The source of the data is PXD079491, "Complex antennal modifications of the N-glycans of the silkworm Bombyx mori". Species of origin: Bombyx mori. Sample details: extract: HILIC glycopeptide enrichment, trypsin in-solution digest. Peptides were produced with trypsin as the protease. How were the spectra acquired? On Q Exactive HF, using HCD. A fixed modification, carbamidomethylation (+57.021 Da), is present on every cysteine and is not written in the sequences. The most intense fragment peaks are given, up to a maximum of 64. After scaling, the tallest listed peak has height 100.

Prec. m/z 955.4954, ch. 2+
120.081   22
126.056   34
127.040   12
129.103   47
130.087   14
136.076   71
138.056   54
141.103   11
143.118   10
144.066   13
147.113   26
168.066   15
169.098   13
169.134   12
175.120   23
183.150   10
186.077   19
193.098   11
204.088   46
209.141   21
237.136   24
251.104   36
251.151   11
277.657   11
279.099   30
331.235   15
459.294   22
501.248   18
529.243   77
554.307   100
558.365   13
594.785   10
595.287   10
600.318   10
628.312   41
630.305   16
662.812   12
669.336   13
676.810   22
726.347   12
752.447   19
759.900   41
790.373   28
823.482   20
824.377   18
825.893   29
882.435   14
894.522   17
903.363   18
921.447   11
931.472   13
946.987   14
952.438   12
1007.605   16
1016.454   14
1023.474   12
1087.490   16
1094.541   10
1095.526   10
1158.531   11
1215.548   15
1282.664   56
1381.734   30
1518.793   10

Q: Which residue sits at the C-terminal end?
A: Lysine, i.e. K.

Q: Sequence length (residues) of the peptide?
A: Its length is 17 residues.

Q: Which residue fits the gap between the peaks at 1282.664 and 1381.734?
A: Peak-to-peak difference 99.070; matches valine (V), residue mass 99.068.

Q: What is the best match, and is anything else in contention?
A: DYIHVCDLAAGHVQAIK
Confidence: near certain

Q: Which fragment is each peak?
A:
147.11	y1
331.24	y3
459.29	y4
558.37	y5
752.45	y7
823.48	y8
894.52	y9
1007.61	y10
1282.66	y12
1381.73	y13
1518.79	y14
759.90	y14++
279.10	b2
529.24	b4
628.31	b5
903.36	b7
1016.45	b8
1087.49	b9
1158.53	b10
1215.55	b11
676.81	b12++
726.35	b13++
790.37	b14++
825.89	b15++
882.44	b16++
129.10	y1-H2O
130.09	y1-NH3
251.10	a2
501.25	a4
600.32	a5
209.14	internal-HV-CO
237.14	internal-HV
251.15	internal-IH
136.08	imm Y

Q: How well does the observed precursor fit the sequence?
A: The theoretical m/z is 955.4831, which gives an error of +12.9 ppm.